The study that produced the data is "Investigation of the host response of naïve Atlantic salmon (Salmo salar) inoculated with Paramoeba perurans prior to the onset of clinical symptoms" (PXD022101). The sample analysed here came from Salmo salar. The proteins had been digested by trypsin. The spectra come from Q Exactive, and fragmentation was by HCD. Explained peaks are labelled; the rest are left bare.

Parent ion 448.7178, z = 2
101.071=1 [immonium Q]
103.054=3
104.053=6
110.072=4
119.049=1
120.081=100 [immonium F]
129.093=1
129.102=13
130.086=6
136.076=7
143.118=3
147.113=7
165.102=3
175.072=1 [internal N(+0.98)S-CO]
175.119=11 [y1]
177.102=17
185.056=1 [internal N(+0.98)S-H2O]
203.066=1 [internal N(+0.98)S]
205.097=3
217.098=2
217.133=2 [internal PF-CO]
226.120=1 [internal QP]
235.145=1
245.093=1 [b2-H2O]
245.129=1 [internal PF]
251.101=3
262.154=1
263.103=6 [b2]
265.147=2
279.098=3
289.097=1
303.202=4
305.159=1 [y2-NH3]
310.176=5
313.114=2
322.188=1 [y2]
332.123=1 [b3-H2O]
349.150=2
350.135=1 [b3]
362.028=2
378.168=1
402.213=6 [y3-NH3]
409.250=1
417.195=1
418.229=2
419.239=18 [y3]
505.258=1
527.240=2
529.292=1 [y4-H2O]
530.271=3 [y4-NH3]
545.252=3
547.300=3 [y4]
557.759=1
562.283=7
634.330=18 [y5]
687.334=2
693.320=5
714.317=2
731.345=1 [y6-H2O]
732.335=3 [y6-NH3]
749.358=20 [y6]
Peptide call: FN(+0.98)SQPFR 0.99
Chemical formula: C41H57N11O12 | Calculated mass: 895.4188 Da | Mass error: +2.5 ppm | Explained intensity: 61%